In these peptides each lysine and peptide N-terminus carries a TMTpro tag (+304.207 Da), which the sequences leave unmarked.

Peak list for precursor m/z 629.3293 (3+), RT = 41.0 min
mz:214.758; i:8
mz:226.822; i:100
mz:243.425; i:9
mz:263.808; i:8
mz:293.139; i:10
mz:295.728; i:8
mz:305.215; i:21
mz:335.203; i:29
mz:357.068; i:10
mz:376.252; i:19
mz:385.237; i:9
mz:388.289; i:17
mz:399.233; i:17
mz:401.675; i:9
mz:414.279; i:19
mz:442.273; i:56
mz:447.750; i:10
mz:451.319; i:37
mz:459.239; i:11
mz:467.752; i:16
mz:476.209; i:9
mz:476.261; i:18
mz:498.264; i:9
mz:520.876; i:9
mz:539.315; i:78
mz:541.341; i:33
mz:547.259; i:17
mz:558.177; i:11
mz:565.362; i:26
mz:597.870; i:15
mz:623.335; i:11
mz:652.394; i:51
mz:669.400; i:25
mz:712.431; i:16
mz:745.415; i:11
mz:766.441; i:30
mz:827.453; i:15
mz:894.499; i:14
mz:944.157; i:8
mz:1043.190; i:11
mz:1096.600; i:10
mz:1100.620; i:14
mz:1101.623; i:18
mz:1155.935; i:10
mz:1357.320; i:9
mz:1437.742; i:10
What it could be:
1. HVQQM[+15.9949]DDFNK | 0.99
Calculated monoisotopic mass: 1884.9649 Da | Mass error: +0.6 ppm
What each peak is: 442.27 = b1, 451.32 = y1, 541.34 = b2, 335.20 = b3^2+, 565.36 = y2, 669.40 = b3, 305.22 = cleaved tag, 414.28 = a1, 399.23 = b4^2+, 712.43 = y3, 827.45 = y4

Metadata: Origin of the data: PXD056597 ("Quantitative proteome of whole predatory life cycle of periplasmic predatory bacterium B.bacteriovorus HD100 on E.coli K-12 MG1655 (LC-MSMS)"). The sample derives from Bdellovibrio bacteriovorus HD100. Protein digestion was performed with trypsin. Source instrument: Orbitrap Fusion Lumos.